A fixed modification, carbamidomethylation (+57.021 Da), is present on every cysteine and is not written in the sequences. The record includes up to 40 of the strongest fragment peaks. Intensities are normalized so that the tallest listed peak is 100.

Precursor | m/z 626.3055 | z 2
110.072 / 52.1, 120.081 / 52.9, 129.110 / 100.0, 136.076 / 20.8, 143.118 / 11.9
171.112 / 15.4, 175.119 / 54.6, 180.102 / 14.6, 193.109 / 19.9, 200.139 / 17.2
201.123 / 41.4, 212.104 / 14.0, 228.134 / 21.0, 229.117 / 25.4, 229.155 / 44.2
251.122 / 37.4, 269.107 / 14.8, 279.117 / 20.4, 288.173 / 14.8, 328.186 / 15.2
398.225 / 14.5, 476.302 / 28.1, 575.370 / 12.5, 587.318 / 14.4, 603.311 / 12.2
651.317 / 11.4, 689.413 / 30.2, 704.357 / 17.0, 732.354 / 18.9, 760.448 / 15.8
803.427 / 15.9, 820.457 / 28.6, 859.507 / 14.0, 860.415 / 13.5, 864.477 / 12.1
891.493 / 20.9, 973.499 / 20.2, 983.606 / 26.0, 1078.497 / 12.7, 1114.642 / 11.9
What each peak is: 175.119 y1 +R, 603.311 y5, 732.354 y6 +E, 860.415 y7 +Q, 973.499 y8 +L, 279.117 b2 +MF, 251.122 a2, 120.081 Imm-F
Peptide: MFLQEEAIDR (99%)
Modified residues: none | Calculated mass: 1250.5965 Da | Explained intensity: 24% | Observed mass: 1250.596 Da | Termini: one end was not made by the enzyme | Residues the ladder does not order: M1-F2, E6-D9

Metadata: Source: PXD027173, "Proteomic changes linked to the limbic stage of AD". Biological source: Homo sapiens. Sample conditions: material: brain tissue, entorhinal cortex; clinical group: Alzheimer's disease (Braak stage III-IV); extract: NAS-d3 chemical acetylation, unenriched peptides (global proteome and acetylome). Enzyme used for proteolysis: trypsin. MS instrument: Q Exactive HF | fragmentation: HCD.